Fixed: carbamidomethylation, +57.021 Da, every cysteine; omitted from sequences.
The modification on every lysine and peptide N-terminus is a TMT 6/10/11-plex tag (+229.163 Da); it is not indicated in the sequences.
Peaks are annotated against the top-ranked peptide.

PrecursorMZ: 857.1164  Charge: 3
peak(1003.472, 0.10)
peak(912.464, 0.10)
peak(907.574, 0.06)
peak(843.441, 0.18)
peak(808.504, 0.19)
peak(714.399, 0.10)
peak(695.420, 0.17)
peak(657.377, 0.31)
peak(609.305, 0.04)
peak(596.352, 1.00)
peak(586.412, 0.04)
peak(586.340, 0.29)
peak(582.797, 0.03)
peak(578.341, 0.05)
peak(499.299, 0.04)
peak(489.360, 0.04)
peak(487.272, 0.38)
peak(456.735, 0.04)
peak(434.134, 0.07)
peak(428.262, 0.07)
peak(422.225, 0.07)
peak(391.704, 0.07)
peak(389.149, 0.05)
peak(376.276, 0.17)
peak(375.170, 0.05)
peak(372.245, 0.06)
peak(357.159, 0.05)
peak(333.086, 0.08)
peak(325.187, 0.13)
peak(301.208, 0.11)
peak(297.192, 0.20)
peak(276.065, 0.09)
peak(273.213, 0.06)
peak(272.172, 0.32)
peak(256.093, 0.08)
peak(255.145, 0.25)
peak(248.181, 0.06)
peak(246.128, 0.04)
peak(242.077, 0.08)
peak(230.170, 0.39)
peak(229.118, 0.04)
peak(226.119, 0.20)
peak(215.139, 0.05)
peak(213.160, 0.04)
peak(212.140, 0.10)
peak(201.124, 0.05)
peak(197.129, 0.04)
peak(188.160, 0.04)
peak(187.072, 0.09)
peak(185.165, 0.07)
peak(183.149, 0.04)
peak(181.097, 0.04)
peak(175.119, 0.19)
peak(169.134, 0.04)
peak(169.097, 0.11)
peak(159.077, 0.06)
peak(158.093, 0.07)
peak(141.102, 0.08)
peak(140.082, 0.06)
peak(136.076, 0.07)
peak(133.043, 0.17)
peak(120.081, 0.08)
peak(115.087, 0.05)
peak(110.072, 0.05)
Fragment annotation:
175.12	y1+
272.17	y2+
428.26	y4+
499.30	y5+
596.35	y6+
695.42	y7+
808.50	y8+
907.57	y9+
301.21	b1+
372.25	b2+
487.27	b3+
586.34	b4+
657.38	b5+
714.40	b6+
843.44	b7+
1003.47	b8+
158.09	y1-NH3+
255.15	y2-NH3+
273.21	a1+
141.10	int. PA-CO
159.08	int. TG
169.10	int. PA
169.13	int. VP-CO
185.17	int. LV-CO
187.07	int. AD
197.13	int. VP
201.12	int. DL-CO
213.16	int. LV
215.14	int. LT
226.12	int. PAG
229.12	int. DL
276.07	int. CD
325.19	int. VPAG
333.09	int. GCD
357.16	int. CLT-H2O
375.17	int. CLT
389.15	int. CDL
434.13	int. TGCD
133.04	Imm-C(cam)
230.17	tag ion
Suggested sequence: AADVAGECLTGCDLVLVPAGVPR, 0.99
Formula: C107[13C]4H186N29[15N]O35S2
Theoretical neutral mass: 2568.3243 Da
Cleavages seen: 16 of 22
Species: Emiliania huxleyi
Order not fixed by the main ion series: L9-L14, G20-V21

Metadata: Sample organism: Emiliania huxleyi. Enzyme: trypsin. The instrument in this experiment was Q Exactive HF; ions were fragmented by HCD.